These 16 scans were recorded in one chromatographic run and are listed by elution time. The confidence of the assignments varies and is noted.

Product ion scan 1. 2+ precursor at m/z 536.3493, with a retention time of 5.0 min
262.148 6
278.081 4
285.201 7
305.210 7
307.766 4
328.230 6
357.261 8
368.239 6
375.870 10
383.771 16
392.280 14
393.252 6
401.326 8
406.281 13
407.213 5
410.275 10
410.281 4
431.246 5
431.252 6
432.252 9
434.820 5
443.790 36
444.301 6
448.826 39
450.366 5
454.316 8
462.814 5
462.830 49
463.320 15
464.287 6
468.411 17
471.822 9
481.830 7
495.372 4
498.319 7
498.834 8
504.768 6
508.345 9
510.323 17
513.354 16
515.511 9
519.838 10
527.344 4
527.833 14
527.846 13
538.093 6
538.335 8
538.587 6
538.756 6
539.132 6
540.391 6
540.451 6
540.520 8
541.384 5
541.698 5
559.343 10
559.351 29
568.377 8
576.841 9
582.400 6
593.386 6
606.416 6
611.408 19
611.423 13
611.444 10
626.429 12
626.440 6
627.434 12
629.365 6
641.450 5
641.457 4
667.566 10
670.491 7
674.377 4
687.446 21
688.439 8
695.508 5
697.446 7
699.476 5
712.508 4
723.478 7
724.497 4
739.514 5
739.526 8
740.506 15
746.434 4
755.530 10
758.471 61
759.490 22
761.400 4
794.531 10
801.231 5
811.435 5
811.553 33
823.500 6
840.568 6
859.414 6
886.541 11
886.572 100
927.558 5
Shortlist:
1. GKKAKKGILE	0.99
Annotated peaks: 406.281 [b8^2], 431.252 [y4], 443.790 [y8^2], 454.316 [b9-17^2], 462.814 [b9^2], 498.834 [y9-18^2], 513.354 [b5], 527.344 [p-18^2], 527.833 [p-17^2], 559.343 [y5], 641.450 [b6], 687.446 [y6], 758.471 [y7], 794.531 [b8-17], 811.553 [b8], 886.572 [y8]

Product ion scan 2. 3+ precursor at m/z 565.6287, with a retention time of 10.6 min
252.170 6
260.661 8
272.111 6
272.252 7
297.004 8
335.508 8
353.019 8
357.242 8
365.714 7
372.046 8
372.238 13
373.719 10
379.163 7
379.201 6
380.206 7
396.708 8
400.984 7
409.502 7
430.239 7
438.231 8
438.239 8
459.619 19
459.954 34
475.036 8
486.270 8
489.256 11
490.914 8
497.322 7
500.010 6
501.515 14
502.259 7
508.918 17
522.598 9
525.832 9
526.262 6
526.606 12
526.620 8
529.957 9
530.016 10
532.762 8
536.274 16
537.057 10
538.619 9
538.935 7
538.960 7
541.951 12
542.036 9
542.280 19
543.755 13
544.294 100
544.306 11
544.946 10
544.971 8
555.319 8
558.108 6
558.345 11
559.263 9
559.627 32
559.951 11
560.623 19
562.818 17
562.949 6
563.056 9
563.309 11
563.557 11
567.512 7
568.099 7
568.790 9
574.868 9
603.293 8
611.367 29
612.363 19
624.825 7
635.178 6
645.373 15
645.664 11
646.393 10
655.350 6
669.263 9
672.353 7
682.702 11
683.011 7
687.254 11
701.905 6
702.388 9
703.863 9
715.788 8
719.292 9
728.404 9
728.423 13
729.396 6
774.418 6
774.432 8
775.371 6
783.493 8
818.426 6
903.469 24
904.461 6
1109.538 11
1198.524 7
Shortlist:
1. GGRLINYEM[Oxidation]SKRPSA	0.99
From protein: Mitochondrial pyruvate carrier 1 (Mpc1, P63030)
Protein positions: 95-109
Annotated peaks: 379.201 [b7-17^2], 396.708 [y7^2], 430.239 [y4], 497.322 [b5], 544.294 [p-64^3], 558.345 [y5], 559.627 [p-18^3], 559.951 [p-17^3], 611.367 [b6], 645.373 [y6], 703.863 [y12-18^2], 774.432 [b7], 903.469 [b8]

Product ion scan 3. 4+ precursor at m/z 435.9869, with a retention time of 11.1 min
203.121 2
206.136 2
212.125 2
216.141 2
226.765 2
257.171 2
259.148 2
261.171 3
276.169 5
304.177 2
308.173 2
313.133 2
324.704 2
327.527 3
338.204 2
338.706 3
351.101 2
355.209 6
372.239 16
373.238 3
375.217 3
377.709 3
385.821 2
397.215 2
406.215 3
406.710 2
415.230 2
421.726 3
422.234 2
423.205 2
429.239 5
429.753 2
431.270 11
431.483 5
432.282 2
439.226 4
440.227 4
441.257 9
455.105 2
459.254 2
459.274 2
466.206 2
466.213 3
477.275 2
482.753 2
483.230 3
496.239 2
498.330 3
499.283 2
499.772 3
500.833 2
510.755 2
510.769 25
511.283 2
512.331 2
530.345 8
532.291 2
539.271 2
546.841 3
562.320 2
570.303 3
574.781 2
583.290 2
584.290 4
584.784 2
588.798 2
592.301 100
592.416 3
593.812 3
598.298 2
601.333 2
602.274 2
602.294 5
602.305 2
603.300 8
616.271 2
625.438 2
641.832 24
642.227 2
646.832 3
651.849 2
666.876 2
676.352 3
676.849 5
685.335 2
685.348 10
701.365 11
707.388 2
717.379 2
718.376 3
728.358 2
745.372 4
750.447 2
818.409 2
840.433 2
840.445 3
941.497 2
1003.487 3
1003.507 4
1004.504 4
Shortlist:
1. RSKSVYYRVYYTR	0.99
From protein: Golgi resident protein GCP60 (Acbd3, Q8BMP6)
Protein positions: 513-525
Annotated peaks: 216.141 [a2], 276.169 [y2], 355.209 [b3-17], 372.239 [b3], 429.239 [y6^2], 431.483 [p-18^4], 439.226 [y3], 441.257 [b4-18], 459.274 [b4], 510.769 [y7^2], 583.290 [y8-18^2], 584.290 [y4-18], 592.301 [y8^2], 602.294 [y4], 641.832 [y9^2], 651.849 [b10^2], 676.352 [y10-18^2], 676.849 [y10-17^2], 685.348 [y10^2], 701.365 [y5], 840.433 [y6-17], 1003.507 [y7-17], 1004.504 [y7-17 13C]

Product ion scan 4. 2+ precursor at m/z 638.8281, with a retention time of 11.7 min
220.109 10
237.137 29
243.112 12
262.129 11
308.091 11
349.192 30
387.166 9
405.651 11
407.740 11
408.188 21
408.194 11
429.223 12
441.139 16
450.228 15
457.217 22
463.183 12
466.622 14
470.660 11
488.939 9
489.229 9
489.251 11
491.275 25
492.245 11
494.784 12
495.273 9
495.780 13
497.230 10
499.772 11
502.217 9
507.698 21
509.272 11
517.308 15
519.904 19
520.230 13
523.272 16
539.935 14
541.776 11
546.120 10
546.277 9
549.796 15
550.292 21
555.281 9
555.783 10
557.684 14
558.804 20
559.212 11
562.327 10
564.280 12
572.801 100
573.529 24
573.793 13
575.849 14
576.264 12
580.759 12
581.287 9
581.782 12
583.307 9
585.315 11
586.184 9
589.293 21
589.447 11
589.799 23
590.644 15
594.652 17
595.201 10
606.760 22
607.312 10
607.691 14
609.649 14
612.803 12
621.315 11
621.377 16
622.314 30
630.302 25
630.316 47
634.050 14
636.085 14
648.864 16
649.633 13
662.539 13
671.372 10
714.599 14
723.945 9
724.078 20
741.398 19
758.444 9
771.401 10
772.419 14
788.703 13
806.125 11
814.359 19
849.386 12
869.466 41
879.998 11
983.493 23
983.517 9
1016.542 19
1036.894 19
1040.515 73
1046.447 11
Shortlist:
1. VHGYKGVQFQN	0.99
From protein: L-gulonolactone oxidase (Gulo, P58710)
Protein positions: 2-12
Annotated peaks: 237.137 [b2], 243.112 [y2-18], 408.188 [y3], 429.223 [a4], 457.217 [b4], 492.245 [y8^2], 499.772 [b9-18^2], 564.280 [b10-17^2], 572.801 [b10^2], 585.315 [b5], 589.293 [y10^2], 589.799 [y10^2 13C], 630.316 [p-17^2], 741.398 [b7], 869.466 [b8], 983.493 [y8], 1016.542 [b9], 1040.515 [y9]

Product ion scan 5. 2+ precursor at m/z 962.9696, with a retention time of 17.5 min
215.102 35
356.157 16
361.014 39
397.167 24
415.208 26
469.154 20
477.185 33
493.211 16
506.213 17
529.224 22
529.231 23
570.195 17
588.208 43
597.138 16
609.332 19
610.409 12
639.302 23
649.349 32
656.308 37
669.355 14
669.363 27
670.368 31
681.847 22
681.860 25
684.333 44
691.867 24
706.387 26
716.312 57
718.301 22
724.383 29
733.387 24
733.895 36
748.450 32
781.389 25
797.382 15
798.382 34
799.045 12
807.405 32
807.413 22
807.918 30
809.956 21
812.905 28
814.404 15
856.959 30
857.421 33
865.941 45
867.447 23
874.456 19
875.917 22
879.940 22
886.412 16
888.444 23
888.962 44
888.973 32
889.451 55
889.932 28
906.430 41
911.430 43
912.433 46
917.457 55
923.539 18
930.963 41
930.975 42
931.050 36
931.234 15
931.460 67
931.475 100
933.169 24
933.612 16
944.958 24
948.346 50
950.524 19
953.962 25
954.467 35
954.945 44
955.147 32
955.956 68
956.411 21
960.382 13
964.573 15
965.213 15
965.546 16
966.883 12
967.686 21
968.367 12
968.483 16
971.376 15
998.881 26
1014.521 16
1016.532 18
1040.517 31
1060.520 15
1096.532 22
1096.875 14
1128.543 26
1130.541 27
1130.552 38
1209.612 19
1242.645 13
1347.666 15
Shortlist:
1. [Acetyl]-ATSASSHLNKGIKQM[Oxidation]YM	0.95
From protein: Glutamine synthetase (Glul, P15105)
Protein positions: 2-18
Annotated peaks: 215.102 [b2], 529.224 [b6-18], 588.208 [y4], 669.363 [b13^2], 716.312 [y5], 724.383 [b14-18^2], 733.387 [b14^2], 733.895 [b14^2 13C], 797.382 [b8], 798.382 [b15-17^2], 879.940 [b16-17^2], 886.412 [y7], 888.444 [b16^2], 906.430 [y16^2], 911.430 [b9], 912.433 [b9 13C], 930.963 [p-64^2], 953.962 [p-18^2], 954.467 [p-17^2], 1014.521 [y8], 1096.532 [b11], 1128.543 [y9], 1209.612 [b12]

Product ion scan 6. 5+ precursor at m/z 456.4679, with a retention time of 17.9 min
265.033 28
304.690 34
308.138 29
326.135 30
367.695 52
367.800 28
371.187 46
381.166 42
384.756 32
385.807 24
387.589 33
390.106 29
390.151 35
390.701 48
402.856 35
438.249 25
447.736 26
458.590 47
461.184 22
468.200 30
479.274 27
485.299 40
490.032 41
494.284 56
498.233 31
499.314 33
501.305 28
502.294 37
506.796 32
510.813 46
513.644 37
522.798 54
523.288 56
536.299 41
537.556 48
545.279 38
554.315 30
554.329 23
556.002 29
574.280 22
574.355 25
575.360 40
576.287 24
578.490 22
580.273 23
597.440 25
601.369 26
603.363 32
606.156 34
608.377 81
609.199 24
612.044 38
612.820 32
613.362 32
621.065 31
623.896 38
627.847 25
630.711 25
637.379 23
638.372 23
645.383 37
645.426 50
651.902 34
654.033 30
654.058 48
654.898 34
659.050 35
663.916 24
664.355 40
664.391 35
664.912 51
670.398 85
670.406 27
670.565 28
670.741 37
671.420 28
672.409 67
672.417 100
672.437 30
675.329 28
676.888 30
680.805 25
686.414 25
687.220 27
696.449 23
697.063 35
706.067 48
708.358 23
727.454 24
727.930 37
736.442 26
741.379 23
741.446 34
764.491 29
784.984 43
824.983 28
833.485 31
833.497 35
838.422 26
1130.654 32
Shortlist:
1. VGNWRPPQPVKGRVVRASFK	0.90
From protein: Carbonic anhydrase 3 (Ca3, P16015)
Protein positions: 241-260
Annotated peaks: 501.305 [y9-18^2], 556.002 [y15^3], 574.355 [y10^2], 623.896 [y11^2], 672.417 [y12^2], 727.930 [y13-17^2], 736.442 [y13^2], 784.984 [y14^2], 824.983 [y15-17^2], 833.497 [y15^2]

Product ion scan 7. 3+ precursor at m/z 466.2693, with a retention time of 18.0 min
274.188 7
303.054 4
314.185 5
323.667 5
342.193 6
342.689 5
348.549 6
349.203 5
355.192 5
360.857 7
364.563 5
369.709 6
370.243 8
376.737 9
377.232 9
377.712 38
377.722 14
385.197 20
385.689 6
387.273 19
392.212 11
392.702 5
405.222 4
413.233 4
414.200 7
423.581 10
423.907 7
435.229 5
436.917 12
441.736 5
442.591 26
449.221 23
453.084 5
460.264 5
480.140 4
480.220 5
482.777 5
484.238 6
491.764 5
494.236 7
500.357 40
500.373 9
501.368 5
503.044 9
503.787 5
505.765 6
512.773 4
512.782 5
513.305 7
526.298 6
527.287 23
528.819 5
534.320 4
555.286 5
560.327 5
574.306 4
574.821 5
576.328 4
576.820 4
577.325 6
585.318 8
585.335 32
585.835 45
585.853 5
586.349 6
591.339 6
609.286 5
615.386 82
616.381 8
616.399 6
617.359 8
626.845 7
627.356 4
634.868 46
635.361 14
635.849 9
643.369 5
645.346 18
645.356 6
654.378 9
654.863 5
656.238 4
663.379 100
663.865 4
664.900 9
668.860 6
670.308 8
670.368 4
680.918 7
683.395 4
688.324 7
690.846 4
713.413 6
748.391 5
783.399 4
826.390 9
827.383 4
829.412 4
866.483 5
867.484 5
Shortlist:
1. AGVFRGGHDILVR	0.99
From protein: Coatomer subunit gamma-1 (Copg1, Q9QZE5)
Protein positions: 831-843
Annotated peaks: 274.188 [y2], 370.243 [y3-17], 387.273 [y3], 423.581 [y11^3], 442.591 [y12^3], 449.221 [b9^2], 460.264 [p-18^3], 500.357 [y4], 505.765 [b10^2], 576.328 [y10-18^2], 576.820 [y10-17^2], 585.335 [y10^2], 585.835 [y10^2 13C], 615.386 [y5], 634.868 [y11^2], 645.346 [b7], 654.378 [y12-18^2], 654.863 [y12-17^2], 663.379 [y12^2], 866.483 [y8], 867.484 [y8 13C]

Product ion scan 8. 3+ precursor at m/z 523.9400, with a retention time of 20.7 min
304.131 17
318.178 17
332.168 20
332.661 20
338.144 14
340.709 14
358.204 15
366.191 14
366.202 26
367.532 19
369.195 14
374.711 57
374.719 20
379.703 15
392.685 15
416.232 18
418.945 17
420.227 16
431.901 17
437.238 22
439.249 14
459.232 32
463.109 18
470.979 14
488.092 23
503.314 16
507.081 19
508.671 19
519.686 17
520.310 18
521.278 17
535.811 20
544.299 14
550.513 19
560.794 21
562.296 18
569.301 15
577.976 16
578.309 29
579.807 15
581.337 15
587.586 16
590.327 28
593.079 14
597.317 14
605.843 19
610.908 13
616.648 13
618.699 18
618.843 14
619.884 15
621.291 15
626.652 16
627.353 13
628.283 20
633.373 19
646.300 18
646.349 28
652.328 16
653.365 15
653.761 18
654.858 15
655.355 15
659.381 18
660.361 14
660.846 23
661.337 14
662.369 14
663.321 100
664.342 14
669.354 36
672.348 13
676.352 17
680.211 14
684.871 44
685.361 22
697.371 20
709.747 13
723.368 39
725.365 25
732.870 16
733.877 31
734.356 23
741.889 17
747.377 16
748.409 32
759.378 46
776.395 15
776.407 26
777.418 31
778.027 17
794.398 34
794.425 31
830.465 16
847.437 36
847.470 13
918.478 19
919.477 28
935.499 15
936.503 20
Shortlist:
1. SNTRFGIAAKYQVD	0.99
From protein: Non-selective voltage-gated ion channel VDAC1 (Vdac1, Q60932)
Protein positions: 228-241
Annotated peaks: 332.168 [b6^2], 379.703 [b7-18^2], 420.227 [int(KYQ)], 459.232 [b4], 646.300 [b6-17], 652.328 [y5], 660.846 [b12-17^2], 663.321 [b6], 669.354 [b12^2], 676.352 [y12-17^2], 684.871 [y12^2], 723.368 [y6], 741.889 [y13^2], 748.409 [a7], 759.378 [b7-17], 776.395 [y7-18], 776.407 [b7], 794.398 [y7], 847.437 [b8], 918.478 [b9]

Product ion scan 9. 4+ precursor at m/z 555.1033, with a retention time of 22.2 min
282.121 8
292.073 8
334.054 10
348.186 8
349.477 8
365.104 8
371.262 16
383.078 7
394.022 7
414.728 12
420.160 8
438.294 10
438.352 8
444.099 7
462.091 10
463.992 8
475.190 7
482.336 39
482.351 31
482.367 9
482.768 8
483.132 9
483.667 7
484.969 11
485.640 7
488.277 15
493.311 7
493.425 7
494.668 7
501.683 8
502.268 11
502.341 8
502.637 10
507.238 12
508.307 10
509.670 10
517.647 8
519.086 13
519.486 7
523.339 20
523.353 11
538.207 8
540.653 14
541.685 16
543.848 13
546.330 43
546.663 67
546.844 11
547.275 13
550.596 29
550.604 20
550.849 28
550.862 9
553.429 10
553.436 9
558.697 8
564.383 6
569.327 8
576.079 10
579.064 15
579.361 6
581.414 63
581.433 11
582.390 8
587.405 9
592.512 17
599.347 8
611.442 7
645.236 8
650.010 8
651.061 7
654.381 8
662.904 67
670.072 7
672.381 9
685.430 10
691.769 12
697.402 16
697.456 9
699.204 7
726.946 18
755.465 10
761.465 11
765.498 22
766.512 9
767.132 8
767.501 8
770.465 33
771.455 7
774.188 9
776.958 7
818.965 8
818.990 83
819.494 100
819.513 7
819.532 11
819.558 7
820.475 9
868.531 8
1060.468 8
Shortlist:
1. RIVLVPSKKVRLHFLQRQ	0.90
From protein: Sterol 26-hydroxylase, mitochondrial (Cyp27a1, Q9DBG1)
Protein positions: 516-533
Annotated peaks: 414.728 [y6^2], 438.294 [b8-18^2], 463.992 [b12^3], 482.351 [b4], 484.969 [y11^3], 502.341 [b9-18^2], 509.670 [b13^3], 546.330 [y13^3], 546.663 [y13^3 13C], 550.596 [p-18^4], 550.849 [p-17^4], 558.697 [b14^3], 564.383 [b5-17], 579.361 [y14^3], 581.414 [b5], 654.381 [y10-17^2], 662.904 [y10^2], 726.946 [y11^2], 761.465 [y12-18^2], 765.498 [b7], 770.465 [y12^2], 818.990 [y13^2], 819.494 [y13^2 13C], 868.531 [y14^2]

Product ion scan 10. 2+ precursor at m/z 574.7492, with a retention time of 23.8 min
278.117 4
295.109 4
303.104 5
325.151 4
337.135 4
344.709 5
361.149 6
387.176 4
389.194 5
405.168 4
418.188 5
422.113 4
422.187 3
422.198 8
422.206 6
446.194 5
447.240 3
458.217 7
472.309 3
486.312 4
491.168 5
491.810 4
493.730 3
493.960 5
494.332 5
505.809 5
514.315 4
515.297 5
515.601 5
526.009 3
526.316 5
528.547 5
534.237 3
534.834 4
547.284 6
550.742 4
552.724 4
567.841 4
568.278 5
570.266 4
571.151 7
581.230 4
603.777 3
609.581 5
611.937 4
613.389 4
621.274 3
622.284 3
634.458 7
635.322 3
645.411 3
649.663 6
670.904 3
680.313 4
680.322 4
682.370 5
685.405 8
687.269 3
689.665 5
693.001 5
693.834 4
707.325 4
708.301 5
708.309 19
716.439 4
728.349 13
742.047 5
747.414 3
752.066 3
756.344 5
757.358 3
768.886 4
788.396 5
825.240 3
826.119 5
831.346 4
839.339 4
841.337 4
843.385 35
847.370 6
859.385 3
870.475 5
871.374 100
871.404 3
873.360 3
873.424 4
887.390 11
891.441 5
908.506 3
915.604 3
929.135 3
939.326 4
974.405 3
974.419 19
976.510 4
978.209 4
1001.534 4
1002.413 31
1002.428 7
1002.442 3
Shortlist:
1. DWRYSYMQ	0.99
From protein: Delta-1-pyrroline-5-carboxylate dehydrogenase, mitochondrial (Aldh4a1, Q8CHT0)
Protein positions: 555-562
Annotated peaks: 278.117 [y2], 458.217 [b3], 570.266 [int(RYSY)], 621.274 [b4], 680.313 [a5], 708.309 [b5], 847.370 [y6], 871.374 [b6], 974.419 [a7], 1002.413 [b7]

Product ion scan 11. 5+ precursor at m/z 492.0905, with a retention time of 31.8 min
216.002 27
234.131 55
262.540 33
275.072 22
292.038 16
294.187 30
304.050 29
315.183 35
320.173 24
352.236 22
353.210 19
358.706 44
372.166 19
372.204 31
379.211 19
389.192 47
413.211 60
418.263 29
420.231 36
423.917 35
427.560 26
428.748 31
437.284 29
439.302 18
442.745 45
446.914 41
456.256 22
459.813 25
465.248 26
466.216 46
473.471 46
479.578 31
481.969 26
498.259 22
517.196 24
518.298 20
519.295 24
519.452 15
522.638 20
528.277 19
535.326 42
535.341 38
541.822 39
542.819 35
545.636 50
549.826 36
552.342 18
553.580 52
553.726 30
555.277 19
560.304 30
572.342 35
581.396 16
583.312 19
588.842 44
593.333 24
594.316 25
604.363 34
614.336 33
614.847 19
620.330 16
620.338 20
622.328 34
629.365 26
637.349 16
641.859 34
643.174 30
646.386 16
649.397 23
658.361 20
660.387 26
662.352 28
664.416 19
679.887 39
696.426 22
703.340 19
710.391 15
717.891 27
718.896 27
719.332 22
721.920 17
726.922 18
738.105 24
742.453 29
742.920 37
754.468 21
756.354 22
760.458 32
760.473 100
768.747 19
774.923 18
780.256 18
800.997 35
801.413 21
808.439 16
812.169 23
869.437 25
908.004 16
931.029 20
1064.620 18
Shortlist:
1. NLQHLHITGNKVDILPKQLFK	0.90
From protein: Volume-regulated anion channel subunit LRRC8D (Lrrc8d, Q8BGR2)
Protein positions: 754-774
Annotated peaks: 294.187 [y2], 372.204 [b6^2], 420.231 [b7-17^2], 428.748 [b7^2], 437.284 [y7^2], 518.298 [y4-17], 535.326 [y4], 542.819 [y9-17^2], 620.330 [b11-17^2], 646.386 [y5-17], 760.473 [y6]

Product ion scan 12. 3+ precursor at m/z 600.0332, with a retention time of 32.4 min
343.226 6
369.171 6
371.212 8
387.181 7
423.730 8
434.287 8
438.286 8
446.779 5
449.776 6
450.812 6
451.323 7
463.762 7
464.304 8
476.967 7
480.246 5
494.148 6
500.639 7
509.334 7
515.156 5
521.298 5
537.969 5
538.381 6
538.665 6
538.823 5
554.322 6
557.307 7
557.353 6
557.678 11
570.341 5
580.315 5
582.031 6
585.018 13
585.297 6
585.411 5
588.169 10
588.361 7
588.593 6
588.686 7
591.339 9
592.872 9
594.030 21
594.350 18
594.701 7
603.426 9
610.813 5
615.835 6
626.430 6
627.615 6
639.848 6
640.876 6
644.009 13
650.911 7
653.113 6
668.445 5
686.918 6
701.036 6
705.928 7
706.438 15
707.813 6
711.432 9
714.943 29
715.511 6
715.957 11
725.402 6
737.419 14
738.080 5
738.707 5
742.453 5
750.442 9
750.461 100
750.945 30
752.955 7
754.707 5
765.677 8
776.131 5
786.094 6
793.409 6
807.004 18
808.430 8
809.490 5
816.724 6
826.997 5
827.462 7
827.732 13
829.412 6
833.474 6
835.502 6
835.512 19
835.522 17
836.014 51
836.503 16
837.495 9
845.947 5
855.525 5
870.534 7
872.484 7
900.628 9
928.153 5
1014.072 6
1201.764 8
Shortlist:
1. GAGIAQVSVDKGLKTLLK	0.90
From protein: Trifunctional enzyme subunit alpha, mitochondrial (Hadha, Q8BMS1)
Protein positions: 373-390
Annotated peaks: 450.812 [y8^2], 580.315 [b7-17], 592.872 [y11-17^2], 594.030 [p-18^3], 594.350 [p-17^3], 650.911 [y12^2], 705.928 [y13-18^2], 706.438 [y13-17^2], 714.943 [y13^2], 715.511 [y6], 750.461 [y14^2], 807.004 [y15^2], 826.997 [y16-17^2], 835.512 [y16^2], 900.628 [y8], 1201.764 [y11]

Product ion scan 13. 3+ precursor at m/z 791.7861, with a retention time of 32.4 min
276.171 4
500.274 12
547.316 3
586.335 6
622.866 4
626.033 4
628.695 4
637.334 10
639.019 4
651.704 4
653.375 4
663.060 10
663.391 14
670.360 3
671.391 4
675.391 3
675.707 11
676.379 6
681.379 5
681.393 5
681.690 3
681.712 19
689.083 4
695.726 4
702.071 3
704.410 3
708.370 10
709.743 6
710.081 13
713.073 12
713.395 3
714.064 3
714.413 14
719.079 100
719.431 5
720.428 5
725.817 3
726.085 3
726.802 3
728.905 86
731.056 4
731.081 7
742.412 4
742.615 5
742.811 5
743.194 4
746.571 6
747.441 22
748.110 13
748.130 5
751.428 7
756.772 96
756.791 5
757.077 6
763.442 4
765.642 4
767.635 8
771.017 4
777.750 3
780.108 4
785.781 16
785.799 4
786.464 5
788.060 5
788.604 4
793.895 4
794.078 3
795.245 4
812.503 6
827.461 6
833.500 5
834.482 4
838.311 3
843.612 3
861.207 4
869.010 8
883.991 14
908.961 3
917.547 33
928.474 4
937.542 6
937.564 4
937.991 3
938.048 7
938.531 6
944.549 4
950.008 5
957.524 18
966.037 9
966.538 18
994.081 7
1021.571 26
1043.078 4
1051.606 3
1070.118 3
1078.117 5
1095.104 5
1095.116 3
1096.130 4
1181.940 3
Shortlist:
1. ALSDLHAHKLRVDPVNFKLLS	0.99
Annotated peaks: 500.274 [b5], 586.335 [int(PVNFK)], 637.334 [b6], 671.391 [b12^2], 704.410 [y6-17], 708.370 [b7], 728.905 [b13^2], 785.781 [p-18^3], 833.500 [y14^2], 869.010 [y15^2], 883.991 [b16^2], 917.547 [y8], 937.542 [y16^2], 938.048 [y16^2 13C], 957.524 [b17^2], 994.081 [y17^2], 1021.571 [b18^2], 1043.078 [y18-17^2], 1051.606 [y18^2], 1078.117 [b19^2], 1095.116 [y19^2]

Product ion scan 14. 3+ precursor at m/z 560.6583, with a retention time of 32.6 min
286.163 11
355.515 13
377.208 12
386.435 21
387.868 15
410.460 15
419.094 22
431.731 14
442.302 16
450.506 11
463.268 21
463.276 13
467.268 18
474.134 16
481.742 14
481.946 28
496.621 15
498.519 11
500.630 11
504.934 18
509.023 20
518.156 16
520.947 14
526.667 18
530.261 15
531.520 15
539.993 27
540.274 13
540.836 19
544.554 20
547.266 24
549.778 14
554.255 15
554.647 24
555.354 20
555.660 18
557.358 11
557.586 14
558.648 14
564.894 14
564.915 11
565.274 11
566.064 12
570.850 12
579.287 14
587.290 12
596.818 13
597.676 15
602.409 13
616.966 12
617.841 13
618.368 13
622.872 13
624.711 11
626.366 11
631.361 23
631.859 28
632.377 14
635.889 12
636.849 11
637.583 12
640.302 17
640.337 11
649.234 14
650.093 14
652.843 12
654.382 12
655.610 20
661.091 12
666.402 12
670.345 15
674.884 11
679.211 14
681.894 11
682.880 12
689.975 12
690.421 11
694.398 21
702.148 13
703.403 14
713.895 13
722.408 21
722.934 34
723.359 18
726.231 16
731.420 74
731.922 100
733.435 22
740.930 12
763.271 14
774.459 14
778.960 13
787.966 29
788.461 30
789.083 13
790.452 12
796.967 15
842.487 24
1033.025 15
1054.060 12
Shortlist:
1. SILKTEGLKGIYTGLS	0.90
From protein: Mitochondrial 2-oxoglutarate/malate carrier protein (Slc25a11, Q9CR62)
Protein positions: 70-85
Annotated peaks: 377.208 [y4], 442.302 [b4], 467.268 [y9-18^2], 540.274 [y5], 554.647 [p-18^3], 570.850 [b11^2], 654.382 [b6-18], 674.884 [y13-18^2], 694.398 [b13-17^2], 722.408 [b14-18^2], 731.420 [b14^2], 731.922 [y14-17^2], 778.960 [b15-18^2], 787.966 [b15^2], 788.461 [y15-17^2], 796.967 [y15^2], 842.487 [b8]

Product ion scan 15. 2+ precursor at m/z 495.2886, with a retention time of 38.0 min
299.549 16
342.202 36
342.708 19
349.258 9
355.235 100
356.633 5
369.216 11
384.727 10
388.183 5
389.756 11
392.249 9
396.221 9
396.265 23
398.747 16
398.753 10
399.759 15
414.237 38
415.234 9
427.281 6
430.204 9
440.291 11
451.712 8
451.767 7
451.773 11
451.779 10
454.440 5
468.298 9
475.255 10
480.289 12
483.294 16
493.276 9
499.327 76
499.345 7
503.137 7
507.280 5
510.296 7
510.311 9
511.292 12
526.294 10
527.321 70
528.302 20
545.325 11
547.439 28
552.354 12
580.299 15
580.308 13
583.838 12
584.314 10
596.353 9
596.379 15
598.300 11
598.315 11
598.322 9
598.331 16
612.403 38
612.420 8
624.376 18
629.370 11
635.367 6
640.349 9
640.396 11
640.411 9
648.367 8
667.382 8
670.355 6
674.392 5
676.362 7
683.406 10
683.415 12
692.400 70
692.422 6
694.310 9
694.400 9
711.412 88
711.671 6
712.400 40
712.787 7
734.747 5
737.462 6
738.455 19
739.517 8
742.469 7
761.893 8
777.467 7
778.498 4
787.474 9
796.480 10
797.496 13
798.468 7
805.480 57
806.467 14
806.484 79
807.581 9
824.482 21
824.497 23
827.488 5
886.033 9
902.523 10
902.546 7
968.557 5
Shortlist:
1. SPLGKDLLF	0.99
From protein: Serotransferrin (Tf, Q921I1)
Protein positions: 306-314
Annotated peaks: 342.202 [int(DLL)], 392.249 [y3], 396.265 [int(PLGK)], 414.237 [int(LGKD)], 451.773 [y8^2], 483.294 [b5], 507.280 [y4], 511.292 [int(PLGKD)], 580.308 [b6-18], 598.322 [b6], 624.376 [int(PLGKDL)], 635.367 [y5], 674.392 [y6-18], 683.415 [a7], 692.400 [y6], 711.412 [b7], 787.474 [y7-18], 805.480 [y7], 806.484 [b8-18], 824.482 [b8], 902.546 [y8]

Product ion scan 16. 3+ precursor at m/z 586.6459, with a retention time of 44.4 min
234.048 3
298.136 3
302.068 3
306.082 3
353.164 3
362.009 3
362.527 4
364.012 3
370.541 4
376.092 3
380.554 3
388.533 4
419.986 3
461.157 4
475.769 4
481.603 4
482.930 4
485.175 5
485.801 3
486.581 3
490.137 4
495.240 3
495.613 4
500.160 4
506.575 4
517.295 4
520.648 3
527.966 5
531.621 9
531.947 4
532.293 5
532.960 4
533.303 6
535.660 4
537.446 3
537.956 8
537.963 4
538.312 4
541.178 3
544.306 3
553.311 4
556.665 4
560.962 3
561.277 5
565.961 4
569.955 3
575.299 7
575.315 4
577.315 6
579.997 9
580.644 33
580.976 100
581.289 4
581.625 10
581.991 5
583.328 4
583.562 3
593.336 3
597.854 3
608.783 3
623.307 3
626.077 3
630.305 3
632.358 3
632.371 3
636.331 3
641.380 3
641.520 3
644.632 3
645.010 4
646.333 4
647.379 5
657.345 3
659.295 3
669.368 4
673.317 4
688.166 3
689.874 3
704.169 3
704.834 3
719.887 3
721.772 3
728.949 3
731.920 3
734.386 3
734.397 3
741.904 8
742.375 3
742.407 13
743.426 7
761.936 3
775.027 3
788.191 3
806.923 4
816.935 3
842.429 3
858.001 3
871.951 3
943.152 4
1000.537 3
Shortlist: unidentified

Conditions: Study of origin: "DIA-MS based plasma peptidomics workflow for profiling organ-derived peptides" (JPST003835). The sample comes from Mus musculus. Sample conditions: material: liver; extract: endogenous peptide extract. Digestion protocol: none (no protease). The instrument used was timsTOF HT.